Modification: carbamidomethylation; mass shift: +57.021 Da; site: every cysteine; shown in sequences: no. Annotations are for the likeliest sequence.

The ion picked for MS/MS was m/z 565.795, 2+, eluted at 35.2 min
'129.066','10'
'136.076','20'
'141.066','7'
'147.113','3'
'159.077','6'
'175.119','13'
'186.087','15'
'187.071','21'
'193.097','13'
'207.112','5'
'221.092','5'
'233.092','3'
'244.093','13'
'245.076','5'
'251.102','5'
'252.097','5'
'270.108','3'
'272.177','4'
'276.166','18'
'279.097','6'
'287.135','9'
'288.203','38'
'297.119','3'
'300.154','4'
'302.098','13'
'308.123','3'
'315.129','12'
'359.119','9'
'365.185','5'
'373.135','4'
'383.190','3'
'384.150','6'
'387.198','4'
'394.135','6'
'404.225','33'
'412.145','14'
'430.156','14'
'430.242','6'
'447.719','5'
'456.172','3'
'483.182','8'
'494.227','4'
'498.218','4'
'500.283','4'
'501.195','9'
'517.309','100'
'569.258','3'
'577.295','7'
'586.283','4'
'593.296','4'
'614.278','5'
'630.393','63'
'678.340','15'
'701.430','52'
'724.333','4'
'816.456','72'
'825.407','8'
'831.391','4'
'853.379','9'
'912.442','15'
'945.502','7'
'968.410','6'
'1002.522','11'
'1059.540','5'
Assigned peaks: 175.119 is y1 +R | 276.166 is y2 +T | 404.225 is y3 +Q | 517.309 is y4 +L | 630.393 is y5 +I | 701.430 is y6 +A | 816.456 is y7 +D | 945.502 is y8 +E | 1002.522 is y9 +G | 1059.540 is y10 +G | 129.066 is b2 +AG | 186.087 is b3 +G | 315.129 is b4 +E | 430.156 is b5 +D | 501.195 is b6 +A | 614.278 is b7 +I | 387.198 is y3-NH3 | 500.283 is y4-NH3 | 297.119 is b4-H2O | 412.145 is b5-H2O | 483.182 is b6-H2O | 287.135 is a4 | 586.283 is a7 | 159.077 is int GE-CO | 187.071 is int GE | 244.093 is int GGE | 245.076 is int ED | 300.154 is int DAI | 302.098 is int GED | 359.119 is int GGED | 373.135 is int GEDA
Proposed peptide: AGGEDAILQTR (99%)
Mods: none; Matched intensity: 70%; Protein match: Ubiquitin-like-conjugating enzyme ATG3 (ATG3, Q9NT62); Protein positions: 188-198; Protein's organism: Homo sapiens; Observed mass: 1129.575 Da; Order not shown by the fragments: none

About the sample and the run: The sample was prepared from Homo sapiens. Spectra were acquired by HCD fragmentation.